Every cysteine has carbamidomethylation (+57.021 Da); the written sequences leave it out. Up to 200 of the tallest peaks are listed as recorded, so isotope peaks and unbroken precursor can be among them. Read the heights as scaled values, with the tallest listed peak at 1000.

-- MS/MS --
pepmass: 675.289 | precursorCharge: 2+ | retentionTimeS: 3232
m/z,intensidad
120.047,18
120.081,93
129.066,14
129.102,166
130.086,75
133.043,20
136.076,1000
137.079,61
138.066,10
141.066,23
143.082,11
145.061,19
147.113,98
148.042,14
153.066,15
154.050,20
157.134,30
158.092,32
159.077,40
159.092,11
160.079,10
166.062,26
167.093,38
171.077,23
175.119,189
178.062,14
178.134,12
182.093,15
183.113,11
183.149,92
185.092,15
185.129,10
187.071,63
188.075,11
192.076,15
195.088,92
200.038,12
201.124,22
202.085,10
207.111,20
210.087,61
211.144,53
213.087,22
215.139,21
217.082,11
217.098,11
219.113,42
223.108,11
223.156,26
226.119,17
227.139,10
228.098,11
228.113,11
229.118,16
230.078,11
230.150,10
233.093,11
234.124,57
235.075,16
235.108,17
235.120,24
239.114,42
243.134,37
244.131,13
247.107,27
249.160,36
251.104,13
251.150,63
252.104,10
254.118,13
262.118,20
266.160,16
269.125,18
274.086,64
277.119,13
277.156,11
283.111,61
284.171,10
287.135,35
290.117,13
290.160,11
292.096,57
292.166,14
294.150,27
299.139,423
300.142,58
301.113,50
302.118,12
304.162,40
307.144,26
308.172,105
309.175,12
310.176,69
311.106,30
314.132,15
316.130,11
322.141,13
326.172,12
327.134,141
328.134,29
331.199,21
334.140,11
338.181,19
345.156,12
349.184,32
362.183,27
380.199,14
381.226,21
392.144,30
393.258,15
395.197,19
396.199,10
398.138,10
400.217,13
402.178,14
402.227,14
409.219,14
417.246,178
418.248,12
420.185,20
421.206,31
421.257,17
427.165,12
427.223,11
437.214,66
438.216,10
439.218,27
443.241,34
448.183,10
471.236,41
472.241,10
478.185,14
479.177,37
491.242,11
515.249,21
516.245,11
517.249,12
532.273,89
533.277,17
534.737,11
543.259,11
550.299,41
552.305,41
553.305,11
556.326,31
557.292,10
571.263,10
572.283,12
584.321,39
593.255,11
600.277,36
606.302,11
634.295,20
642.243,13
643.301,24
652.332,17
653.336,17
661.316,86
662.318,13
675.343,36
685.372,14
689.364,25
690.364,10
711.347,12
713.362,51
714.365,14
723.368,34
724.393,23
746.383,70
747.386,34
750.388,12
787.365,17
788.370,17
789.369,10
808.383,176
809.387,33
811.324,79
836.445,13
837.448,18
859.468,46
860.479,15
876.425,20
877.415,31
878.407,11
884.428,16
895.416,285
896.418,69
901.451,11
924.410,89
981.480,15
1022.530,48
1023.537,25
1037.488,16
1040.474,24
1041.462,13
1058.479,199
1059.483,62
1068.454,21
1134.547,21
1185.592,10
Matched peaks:
175.119 → y1
304.162 → y2
417.246 → y3
532.273 → y4
661.316 → y5
808.383 → y6
895.416 → y7
1058.479 → y8
145.061 → b2
292.096 → b3
158.092 → y1-NH3
287.135 → y2-NH3
400.217 → y3-NH3
515.249 → y4-NH3
643.301 → y5-H2O
1040.474 → y8-H2O
1041.462 → y8-NH3
228.098 → b3-CH4SO
274.086 → b3-H2O
201.124 → internal DI-CO
207.111 → internal SF-CO
215.139 → internal IE-CO
217.098 → internal SF-H2O
223.108 → internal YS-CO
229.118 → internal DI
233.093 → internal YS-H2O
235.075 → internal SM(+15.99)
235.108 → internal SF
243.134 → internal IE
251.104 → internal YS
277.119 → internal FE
283.111 → internal M(+15.99)Y-CO
311.106 → internal M(+15.99)Y
392.144 → internal FED
398.138 → internal SM(+15.99)Y
479.177 → internal SFED
120.081 → imm F
136.076 → imm Y
137.079 → imm Y+i
418.248 → y3+i
533.277 → y4+i
662.318 → y5+i
809.387 → y6+i
896.418 → y7+i
1059.483 → y8+i
Ranked matches:
* GSM(+15.99)YSFEDIER (prob. 99%)
Monoisotopic mass: 1348.5605 Da; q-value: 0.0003; Protein: Transketolase (tkt, Q73N48); Protein positions: 216-226; Species: Treponema denticola; Residues whose order the peaks leave open: G1-S2

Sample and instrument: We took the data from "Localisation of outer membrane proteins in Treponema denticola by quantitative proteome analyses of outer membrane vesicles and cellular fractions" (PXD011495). The specimen is from Treponema denticola ATCC 35405. Digest: trypsin. Data were collected on Q Exactive.